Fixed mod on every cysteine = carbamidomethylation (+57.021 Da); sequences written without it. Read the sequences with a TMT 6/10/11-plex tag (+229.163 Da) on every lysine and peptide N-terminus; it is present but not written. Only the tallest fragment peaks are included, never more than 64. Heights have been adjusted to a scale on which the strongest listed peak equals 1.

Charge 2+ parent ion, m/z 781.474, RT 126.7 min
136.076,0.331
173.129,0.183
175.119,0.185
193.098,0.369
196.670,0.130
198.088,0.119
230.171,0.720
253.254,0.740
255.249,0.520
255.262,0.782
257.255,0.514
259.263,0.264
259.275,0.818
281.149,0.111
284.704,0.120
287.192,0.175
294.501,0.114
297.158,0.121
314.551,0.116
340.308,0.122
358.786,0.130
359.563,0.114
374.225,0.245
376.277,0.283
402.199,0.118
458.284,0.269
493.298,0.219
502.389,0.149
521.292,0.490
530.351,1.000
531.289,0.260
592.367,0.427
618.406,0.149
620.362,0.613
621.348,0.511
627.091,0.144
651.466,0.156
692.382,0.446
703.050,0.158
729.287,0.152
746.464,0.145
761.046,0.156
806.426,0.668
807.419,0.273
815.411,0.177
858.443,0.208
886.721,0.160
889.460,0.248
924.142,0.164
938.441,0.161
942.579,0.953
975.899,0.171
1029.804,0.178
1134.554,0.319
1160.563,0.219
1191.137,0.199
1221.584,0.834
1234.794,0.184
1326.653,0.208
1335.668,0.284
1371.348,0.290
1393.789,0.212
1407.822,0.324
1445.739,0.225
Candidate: GSFVPVQLEK
Posterior probability: 0.99
PTMs: only the fixed ones
Calculated mass: 1560.9281 Da
Bond coverage: 7 of 9
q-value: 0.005
Species: Mytilus galloprovincialis
Marked peaks: 230.171: cleaved tag | 287.192: b1 | 374.225: b2 | 376.277: y1 | 493.298: a3 | 521.292: b3 | 592.367: a4 | 618.406: y3 | 620.362: b4 | 746.464: y4 | 942.579: y6

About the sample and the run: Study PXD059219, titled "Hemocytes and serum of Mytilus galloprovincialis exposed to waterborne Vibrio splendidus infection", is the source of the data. Sample origin: Mytilus galloprovincialis. Mediterranean mussels were challenged with waterborne Vibrio splendidus for 24 hours and hemolymph proteomes were compared with unchallenged controls. Hemocytes and serum were analysed separately, each as a TMT 10-plex of 5 control and 5 infected pools, fractionated into 8 high-pH fractions. Sample details: run type: fraction series; material: hemocytes; tmt mix: 5 control and 5 Vibrio splendidus infected pools; fraction: high pH fraction 7. Digested with trypsin. Data acquired on LTQ Orbitrap Elite.